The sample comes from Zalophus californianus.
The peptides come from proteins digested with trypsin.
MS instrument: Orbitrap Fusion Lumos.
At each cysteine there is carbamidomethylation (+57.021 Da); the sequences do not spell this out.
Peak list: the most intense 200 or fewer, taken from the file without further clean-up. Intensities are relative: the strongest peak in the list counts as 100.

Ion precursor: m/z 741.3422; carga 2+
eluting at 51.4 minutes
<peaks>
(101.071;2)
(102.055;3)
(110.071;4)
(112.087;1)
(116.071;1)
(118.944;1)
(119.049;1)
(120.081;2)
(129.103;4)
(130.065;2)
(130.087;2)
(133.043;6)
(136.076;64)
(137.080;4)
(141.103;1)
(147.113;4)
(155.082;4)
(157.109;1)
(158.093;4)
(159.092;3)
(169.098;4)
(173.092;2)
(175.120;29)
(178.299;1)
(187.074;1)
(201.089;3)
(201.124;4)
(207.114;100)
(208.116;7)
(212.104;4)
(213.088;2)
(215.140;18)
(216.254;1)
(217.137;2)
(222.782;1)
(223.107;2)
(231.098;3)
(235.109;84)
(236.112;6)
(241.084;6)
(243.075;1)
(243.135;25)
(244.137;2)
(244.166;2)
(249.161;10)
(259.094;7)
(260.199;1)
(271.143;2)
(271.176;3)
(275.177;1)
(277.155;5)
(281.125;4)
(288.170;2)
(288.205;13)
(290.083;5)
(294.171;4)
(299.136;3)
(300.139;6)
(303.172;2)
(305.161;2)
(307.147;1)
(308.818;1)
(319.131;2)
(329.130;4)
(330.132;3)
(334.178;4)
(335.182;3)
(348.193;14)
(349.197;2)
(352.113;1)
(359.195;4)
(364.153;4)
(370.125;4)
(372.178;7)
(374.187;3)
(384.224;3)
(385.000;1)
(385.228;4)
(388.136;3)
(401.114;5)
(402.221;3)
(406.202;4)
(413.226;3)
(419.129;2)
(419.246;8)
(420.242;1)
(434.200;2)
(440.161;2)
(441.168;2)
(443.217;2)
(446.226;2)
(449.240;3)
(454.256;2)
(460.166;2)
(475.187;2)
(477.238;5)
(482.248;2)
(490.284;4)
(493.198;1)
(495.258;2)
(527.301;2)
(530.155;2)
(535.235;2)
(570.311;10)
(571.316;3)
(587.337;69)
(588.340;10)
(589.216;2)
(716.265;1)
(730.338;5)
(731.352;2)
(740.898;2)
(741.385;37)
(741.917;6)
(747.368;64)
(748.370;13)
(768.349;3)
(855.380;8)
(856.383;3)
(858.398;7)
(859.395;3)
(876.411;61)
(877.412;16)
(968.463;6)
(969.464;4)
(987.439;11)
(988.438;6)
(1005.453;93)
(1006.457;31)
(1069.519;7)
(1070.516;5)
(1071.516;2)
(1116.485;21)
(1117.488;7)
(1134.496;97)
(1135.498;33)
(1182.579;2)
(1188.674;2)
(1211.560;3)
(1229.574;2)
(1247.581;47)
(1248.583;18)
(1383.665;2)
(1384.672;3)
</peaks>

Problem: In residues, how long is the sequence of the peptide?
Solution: The peptide is 12 residues long.

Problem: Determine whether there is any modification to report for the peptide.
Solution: Nope.

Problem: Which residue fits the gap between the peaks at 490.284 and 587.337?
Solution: The two peaks differ by 97.053; this matches proline (P), residue mass 97.053.

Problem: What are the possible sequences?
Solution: AYLEEECPAMLR - confident

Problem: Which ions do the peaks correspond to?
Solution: immonium E at 102.055 | immonium R-17 at 112.087 | immonium C(cam) at 133.043 | immonium Y at 136.076 | immonium Y isotope at 137.080 | internal PA-28 at 141.103 | y1-18 at 157.109 | y1-17 at 158.093 | internal PA at 169.098 | y1 at 175.120 | a2 at 207.114 | a2 isotope at 208.116 | internal LE-28 at 215.140 | internal EE-28 at 231.098 | b2 at 235.109 | b2 isotope at 236.112 | internal EE-18 at 241.084 | internal LE at 243.135 | internal LE isotope at 244.137 | internal YL-28 at 249.161 | internal EE at 259.094 | y2-17 at 271.176 | internal YL at 277.155 | y2 at 288.205 | internal EC at 290.083 | internal PAM at 300.139 | internal CPA at 329.130 | b3 at 348.193 | b3 isotope at 349.197 | internal EEE-18 at 370.125 | internal LEE at 372.178 | y6(2+) at 374.187 | internal EEE at 388.136 | y3-17 at 402.221 | internal YLE at 406.202 | internal PAML at 413.226 | y3 at 419.246 | a4 at 449.240 | b4 at 477.238 | y4 at 490.284 | y5-17 at 570.311 | y5-17 isotope at 571.316 | y5 at 587.337 | y5 isotope at 588.340 | y6-17 at 730.338 | y6 at 747.368 | y6 isotope at 748.370 | y7-18 at 858.398 | y7-18 isotope at 859.395 | y7 at 876.411 | y7 isotope at 877.412 | y8-18 at 987.439 | y8-18 isotope at 988.438 | y8 at 1005.453 | y8 isotope at 1006.457 | y9-18 at 1116.485 | y9-18 isotope at 1117.488 | y9 at 1134.496 | y9 isotope at 1135.498 | y10-18 at 1229.574 | y10 at 1247.581 | y10 isotope at 1248.583

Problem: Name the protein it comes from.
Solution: Zinc-alpha-2-glycoprotein (AZGP1, A0A6J2ED43), residues 180 to 191.